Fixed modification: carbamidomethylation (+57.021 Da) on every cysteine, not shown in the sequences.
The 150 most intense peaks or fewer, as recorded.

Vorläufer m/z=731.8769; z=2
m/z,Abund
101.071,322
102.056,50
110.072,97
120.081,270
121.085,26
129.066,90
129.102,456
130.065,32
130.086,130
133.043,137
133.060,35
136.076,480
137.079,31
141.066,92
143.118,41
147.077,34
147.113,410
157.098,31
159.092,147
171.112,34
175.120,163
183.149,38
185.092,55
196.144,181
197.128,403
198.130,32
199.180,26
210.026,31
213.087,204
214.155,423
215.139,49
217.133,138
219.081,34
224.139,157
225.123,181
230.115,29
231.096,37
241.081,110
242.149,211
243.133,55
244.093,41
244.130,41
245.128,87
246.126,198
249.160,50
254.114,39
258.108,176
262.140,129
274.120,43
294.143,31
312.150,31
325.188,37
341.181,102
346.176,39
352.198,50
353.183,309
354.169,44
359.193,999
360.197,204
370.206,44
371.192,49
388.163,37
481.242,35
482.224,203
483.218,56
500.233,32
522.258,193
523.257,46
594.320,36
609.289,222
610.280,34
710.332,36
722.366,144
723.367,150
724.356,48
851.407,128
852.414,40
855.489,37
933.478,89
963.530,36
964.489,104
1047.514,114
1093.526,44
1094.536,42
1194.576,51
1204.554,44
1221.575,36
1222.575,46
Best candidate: QLQELEISYPDK
Probability correct: 99%
Monoisotopic mass: 1461.7351 Da
Share of listed intensity explained: 67%
Bond coverage: 10 of 11
Observed mass: 1461.739 Da
Residues the ladder does not order: Q1-L2
Identified fragments: 101.071 is a1, 102.056 is E immonium, 129.102 is y1-H2O, 130.086 is y1-NH3, 136.076 is Y immonium, 137.079 is Y immonium iso1, 147.113 is y1, 185.092 is PD-CO internal, 213.087 is PD internal, 214.155 is a2, 215.139 is EL-CO internal, 224.139 is b2-H2O, 225.123 is b2-NH3, 230.115 is QE-CO internal, 242.149 is b2, 243.133 is EL internal, 244.130 is y2-H2O, 258.108 is QE internal, 262.140 is y2, 341.181 is y3-H2O, 352.198 is b3-H2O, 353.183 is b3-NH3, 359.193 is y3, 360.197 is y3 iso1, 370.206 is b3, 371.192 is LQE internal, 481.242 is b4-H2O, 482.224 is b4-NH3, 500.233 is QELE internal, 522.258 is y4, 523.257 is y4 iso1, 594.320 is b5-H2O, 609.289 is y5, 722.366 is y6, 723.367 is precursor-NH3++, 724.356 is b6-NH3, 851.407 is y7, 852.414 is y7 iso1, 964.489 is y8, 1093.526 is y9, 1094.536 is y9 iso1, 1204.554 is y10-NH3, 1221.575 is y10, 1222.575 is y10 iso1

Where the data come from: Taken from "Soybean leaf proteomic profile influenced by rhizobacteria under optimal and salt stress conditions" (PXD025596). The biological material was derived from Glycine max. Recorded for this sample: material: leaf; setting: growth chamber, vermiculite; time: 28 days after planting. enzyme=trypsin. Measured on Q Exactive HF.